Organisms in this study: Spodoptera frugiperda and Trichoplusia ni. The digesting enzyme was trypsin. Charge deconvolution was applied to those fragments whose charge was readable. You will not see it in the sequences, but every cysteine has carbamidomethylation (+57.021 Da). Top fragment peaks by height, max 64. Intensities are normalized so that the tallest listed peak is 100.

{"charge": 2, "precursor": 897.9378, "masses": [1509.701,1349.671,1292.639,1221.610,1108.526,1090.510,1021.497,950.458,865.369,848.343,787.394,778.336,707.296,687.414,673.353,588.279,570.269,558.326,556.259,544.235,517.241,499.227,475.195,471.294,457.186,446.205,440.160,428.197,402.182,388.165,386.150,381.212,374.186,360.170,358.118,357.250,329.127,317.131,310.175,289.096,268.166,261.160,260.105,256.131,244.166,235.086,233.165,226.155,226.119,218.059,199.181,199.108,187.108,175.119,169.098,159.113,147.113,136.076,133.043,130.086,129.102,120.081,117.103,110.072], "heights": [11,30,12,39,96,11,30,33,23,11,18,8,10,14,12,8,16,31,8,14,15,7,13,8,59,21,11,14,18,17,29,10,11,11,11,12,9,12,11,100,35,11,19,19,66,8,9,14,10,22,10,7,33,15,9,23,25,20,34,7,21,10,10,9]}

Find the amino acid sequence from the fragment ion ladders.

The precursor m/z of 897.9378 at charge 2+ translates to a neutral mass of 1793.861 Da.

Here is the y series, read from the C-terminus and starting from water plus a proton (19.018):
y1 147.113: +128.095 = K
y2 244.166: +97.053 = P
y3 357.250: +113.084 = L/I
y4 471.294: +114.044 = N
y5 558.326: +87.032 = S
y6 673.353: +115.027 = D
y7 787.394: +114.041 = N
y8 950.458: +163.064 = Y
y9 1021.497: +71.039 = A
y10 1108.526: +87.029 = S
y11 1221.610: +113.084 = L/I
y12 1292.639: +71.029 = A
y13 1349.671: +57.032 = G
y14 1509.701: +160.030 = C(+57.02)
Gap between the last y ion and the whole peptide (MH+): 285.17 = a gap, perhaps V + W

From the N-terminus, the b series, with one proton (1.007) as its origin:
b2 187.108: +186.101 = a gap, perhaps S + V
b4 446.205: +259.097 = a gap, perhaps C(+57.02) + V, or M + Q

Across the two ladders, b 187.108 to the complement of y 1509.701: 99.07 = V

Partial sequence: [186.101]VCGALSAYNDSNLPK. L is written for L/I.

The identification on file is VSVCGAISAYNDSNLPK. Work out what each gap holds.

186.101 = VS (calculated 186.100)
Its calculated mass is 1793.862 Da, and the precursor gives 1793.861.

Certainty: 0.99
Peaks accounted for: y1 +K at 147.113; y2 +P at 244.166; y3 +L at 357.250; y4 +N at 471.294; y5 +S at 558.326; y6 +D at 673.353; y7 +N at 787.394; y8 +Y at 950.458; y9 +A at 1021.497; y10 +S at 1108.526; y11 +I at 1221.610; y12 +A at 1292.639; y13 +G at 1349.671; y14 +C at 1509.701; b2 +VS at 187.108; b4 +VC at 446.205; y1-H2O at 129.102; y1-NH3 at 130.086; y2-H2O at 226.155; y10-H2O at 1090.510; b2-H2O at 169.098; b3-H2O at 268.166; b4-H2O at 428.197; b6-H2O at 556.259; a2 at 159.113; internal CG at 218.059; internal VC at 260.105; internal CGA at 289.096; internal VCG at 317.131; internal VCGA at 388.165; internal CGAI at 402.182; immonium C(cam) at 133.043; immonium Y at 136.076